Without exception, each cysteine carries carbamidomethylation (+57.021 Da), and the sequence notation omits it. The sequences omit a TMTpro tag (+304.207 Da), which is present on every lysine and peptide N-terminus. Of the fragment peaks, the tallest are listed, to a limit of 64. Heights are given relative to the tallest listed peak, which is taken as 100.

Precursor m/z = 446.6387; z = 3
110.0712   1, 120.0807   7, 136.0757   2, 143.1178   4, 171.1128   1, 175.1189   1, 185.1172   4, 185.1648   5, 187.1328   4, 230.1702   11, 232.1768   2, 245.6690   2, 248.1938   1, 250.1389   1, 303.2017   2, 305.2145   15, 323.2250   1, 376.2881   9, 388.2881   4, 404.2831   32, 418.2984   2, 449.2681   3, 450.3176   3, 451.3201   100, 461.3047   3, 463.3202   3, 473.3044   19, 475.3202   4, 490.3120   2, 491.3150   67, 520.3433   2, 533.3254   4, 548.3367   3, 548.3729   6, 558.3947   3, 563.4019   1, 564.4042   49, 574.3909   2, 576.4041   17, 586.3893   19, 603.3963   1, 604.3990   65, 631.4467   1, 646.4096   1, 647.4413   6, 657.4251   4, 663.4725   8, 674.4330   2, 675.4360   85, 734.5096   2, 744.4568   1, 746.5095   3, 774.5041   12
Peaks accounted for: y1 451.3201 | b4 675.4360 | b2 491.3150 | b3 604.3990 | y2 564.4042 | b1 404.2831 | b2-H2O 473.3044 | b3-H2O 586.3893 | a3 576.4041 | tag ion 305.2145 | b5 774.5041 | a1 376.2881 | y3 663.4725 | a4 647.4413 | int AV-CO 143.1178 | b4-H2O 657.4251 | a2 463.3202 | a5 746.5095 | y4 734.5096 | int AV 171.1128
ID: VSIAVIK
Chance of being right: 98%
PTMs: only the fixed ones
Calculated monoisotopic mass: 1336.8939 Da
Error: +0.3 ppm
Matched intensity: 85%
Backbone bonds with an ion: 6 of 6
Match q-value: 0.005
Measured neutral mass: 1336.894 Da
Order not shown by the fragments: none

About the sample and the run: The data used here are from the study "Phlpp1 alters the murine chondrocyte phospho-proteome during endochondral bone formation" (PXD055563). The sample under study is from Mus musculus. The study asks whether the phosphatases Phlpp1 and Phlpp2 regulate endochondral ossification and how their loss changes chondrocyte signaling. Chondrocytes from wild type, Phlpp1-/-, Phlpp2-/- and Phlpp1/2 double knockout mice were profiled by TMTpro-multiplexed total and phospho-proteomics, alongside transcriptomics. Sample details: material: chondrocytes; extract: total protein (unenriched); fraction: 08. The protease used was trypsin. Data acquired on Orbitrap Fusion Lumos.